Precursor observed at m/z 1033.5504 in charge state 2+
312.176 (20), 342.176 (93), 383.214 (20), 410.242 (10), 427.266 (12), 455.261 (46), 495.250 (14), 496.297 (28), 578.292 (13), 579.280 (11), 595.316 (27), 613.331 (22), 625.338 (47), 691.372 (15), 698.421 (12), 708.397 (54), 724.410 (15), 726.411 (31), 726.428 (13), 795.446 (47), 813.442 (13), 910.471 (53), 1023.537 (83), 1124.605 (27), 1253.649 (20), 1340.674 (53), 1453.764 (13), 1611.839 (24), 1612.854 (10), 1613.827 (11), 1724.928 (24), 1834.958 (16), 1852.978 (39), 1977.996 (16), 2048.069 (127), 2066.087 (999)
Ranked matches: {"VNQIGTLSETIDAVELAHR": 0.99}
Chemical formula: C88H148N26O31 | Precursor mass error: +2.8 ppm | Explained intensity: 86% | Bonds covered: 14 of 18 | Source protein: Enolase (eno, B8GW68) | Protein's organism: Caulobacter vibrioides | Neutral mass: 2065.086 Da | Order not fixed by the main ion series: V1-N2, G5-T6, T10-I11, H18-R19
Marked peaks: 312.176 y2, 342.176 b3, 383.214 y3, 427.266 a4, 455.261 b4, 495.250 b5-17, 496.297 y4, 595.316 b6-18, 613.331 b6, 625.338 y5, 698.421 a7, 708.397 b7-18, 724.410 y6, 726.411 b7, 795.446 y7, 813.442 b8, 910.471 y8, 1124.605 y10, 1253.649 y11, 1340.674 y12, 1453.764 y13, 1611.839 y15, 1612.854 y15 13C, 1724.928 y16, 1834.958 y17-18, 1852.978 y17, 2066.087 precursor

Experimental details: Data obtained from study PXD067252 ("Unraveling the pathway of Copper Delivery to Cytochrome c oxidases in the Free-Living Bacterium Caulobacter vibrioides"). Derived from Caulobacter vibrioides NA1000. Experimental condition: strain: NA1000; material: whole cells. Peptides were generated by digestion with trypsin. The spectra were recorded on timsTOF Pro.